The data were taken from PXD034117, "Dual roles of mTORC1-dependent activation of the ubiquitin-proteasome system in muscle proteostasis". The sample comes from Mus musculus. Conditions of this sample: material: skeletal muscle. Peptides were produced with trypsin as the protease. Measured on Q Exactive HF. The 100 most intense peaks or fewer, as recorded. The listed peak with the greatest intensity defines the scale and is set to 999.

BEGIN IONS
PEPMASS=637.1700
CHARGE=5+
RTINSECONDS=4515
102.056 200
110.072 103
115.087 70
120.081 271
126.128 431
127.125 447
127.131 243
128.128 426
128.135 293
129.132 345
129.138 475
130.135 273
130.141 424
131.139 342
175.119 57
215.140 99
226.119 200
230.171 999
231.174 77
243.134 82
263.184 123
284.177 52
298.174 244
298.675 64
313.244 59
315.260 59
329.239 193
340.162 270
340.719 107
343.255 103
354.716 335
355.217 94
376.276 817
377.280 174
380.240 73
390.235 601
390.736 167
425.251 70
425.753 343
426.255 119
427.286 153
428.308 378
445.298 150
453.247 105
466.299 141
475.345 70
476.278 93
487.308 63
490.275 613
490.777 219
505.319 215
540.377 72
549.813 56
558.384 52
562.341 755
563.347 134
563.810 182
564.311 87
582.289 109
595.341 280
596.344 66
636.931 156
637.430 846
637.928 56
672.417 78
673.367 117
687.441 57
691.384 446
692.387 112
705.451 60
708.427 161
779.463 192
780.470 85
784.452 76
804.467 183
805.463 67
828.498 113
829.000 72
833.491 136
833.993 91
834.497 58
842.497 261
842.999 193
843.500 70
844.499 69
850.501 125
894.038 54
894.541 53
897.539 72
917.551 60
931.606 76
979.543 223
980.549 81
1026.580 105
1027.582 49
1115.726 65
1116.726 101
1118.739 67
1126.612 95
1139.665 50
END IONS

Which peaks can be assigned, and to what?
376.276 y1 +K[+229.1629], 505.319 y2 +E, 562.341 y3 +G, 691.384 y4 +E, 804.467 y5 +L, 917.551 y6 +I, 329.239 b1 +[+229.1629]-V, 466.299 b2 +H, 595.341 b3 +E, 298.174 b3²⁺, 708.427 b4 +L, 354.716 b4²⁺, 779.463 b5 +A, 390.235 b5²⁺, 850.501 b6 +A, 425.753 b6²⁺, 979.543 b7 +E, 490.275 b7²⁺, 1126.612 b8 +F, 563.810 b8²⁺, 842.497 b11²⁺ +ISK[+229.1629], 487.308 y2-H2O, 673.367 y4-H2O, 833.491 b11-H2O²⁺, 215.140 int(EL-CO), 226.119 int(PQ), 243.134 int(EL), 340.162 int(PQN), 427.286 int(SK[+229.1629]-H2O), 445.298 int(SK[+229.1629]), 453.247 int(PQNL), 558.384 int(ISK[+229.1629]), 582.289 int(PQNLE), 705.451 int(FISK[+229.1629]), 102.056 immonium E, 110.072 immonium H, 120.081 immonium F, 230.171 whole tag, 126.128 reporter, 127.125 reporter, 127.131 reporter, 128.128 reporter, 128.135 reporter, 129.132 reporter, 129.138 reporter, 130.135 reporter, 130.141 reporter, 131.139 reporter, 231.174 whole tag isotope, 298.675 b3²⁺ isotope, 355.217 b4²⁺ isotope, 377.280 y1 isotope, 390.736 b5²⁺ isotope, 426.255 b6²⁺ isotope, 490.777 b7²⁺ isotope, 563.347 y3 isotope, 564.311 b8²⁺ isotope, 596.344 b3 isotope, 692.387 y4 isotope, 780.470 b5 isotope, 805.463 y5 isotope, 833.993 b11-H2O²⁺ isotope, 834.497 b11-H2O²⁺ 2nd isotope, 842.999 b11²⁺ isotope, 843.500 b11²⁺ 2nd isotope, 980.549 b7 isotope

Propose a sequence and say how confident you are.
[+229.1629]-VHELAAEFISK[+229.1629]PQNLEILEGEK[+229.1629] (prob. 99%)

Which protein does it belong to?
Titin (Ttn, A2ASS6), residues 14336 to 14357.